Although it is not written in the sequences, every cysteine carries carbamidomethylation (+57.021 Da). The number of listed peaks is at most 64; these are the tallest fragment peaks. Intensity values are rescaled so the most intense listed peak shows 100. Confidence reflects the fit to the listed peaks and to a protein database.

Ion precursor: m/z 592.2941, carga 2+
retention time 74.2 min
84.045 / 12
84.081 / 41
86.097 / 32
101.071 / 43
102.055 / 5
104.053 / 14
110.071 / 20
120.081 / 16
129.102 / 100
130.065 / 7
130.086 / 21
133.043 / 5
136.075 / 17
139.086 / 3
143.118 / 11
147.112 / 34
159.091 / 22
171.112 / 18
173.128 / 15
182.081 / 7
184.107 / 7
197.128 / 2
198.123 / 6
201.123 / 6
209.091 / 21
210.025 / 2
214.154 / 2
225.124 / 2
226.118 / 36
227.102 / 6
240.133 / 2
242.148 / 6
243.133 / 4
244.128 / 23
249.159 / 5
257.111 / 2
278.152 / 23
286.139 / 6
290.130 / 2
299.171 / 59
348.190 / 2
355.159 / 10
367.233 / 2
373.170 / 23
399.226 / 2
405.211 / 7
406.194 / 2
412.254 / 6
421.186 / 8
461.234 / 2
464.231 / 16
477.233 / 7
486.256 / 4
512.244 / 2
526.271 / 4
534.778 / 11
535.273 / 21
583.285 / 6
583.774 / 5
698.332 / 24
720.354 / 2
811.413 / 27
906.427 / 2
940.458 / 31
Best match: DKELYAWMK (firm)
Mods: none | Molecular formula: C55H82N12O15S | Calculated mass: 1182.5743 Da | Precursor error: -0.6 ppm | Matched intensity: 67% | Bonds covered: 8 of 8 | Protein match: Probable JmjC domain-containing histone demethylation protein 2C (JMJD1C, Q15652) | Location: 1882-1890
Peak labels:
ion	m/z
y1	147.112
y2	278.152
y3	464.231
y4	535.273
y5	698.332
y6	811.413
y7	940.458
y8++	534.778
b2	244.128
b3	373.170
b4	486.256
b6	720.354
b7	906.427
y1-H2O	129.102
y1-NH3	130.086
y8-NH3++	526.271
b2-H2O	226.118
b2-NH3	227.102
b3-H2O	355.159
prec-H2O++	583.285
prec-NH3++	583.774
internal EL-H2O	225.124
internal EL	243.133
internal LYA	348.190
internal ELY	406.194
internal YAW	421.186
internal ELYA	477.233
imm. E-H2O	84.045
imm. K-NH3	84.081
imm. L/I	86.097
imm. E	102.055
imm. M	104.053
imm. Y	136.075
imm. W	159.091

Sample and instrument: The material is from Homo sapiens. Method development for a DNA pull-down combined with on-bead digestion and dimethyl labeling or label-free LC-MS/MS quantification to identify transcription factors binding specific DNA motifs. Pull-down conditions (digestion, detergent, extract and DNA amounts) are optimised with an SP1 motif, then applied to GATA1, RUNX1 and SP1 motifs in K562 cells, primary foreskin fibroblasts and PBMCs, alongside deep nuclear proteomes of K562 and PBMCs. Recorded for this sample: strain: K562; treatment: none (nuclear proteome); extract: nuclear extract, FASP digest; method: label-free, SAX fractionation; fraction: SAX pH 5. Enzyme: trypsin. The technique used to fragment the peptides was HCD.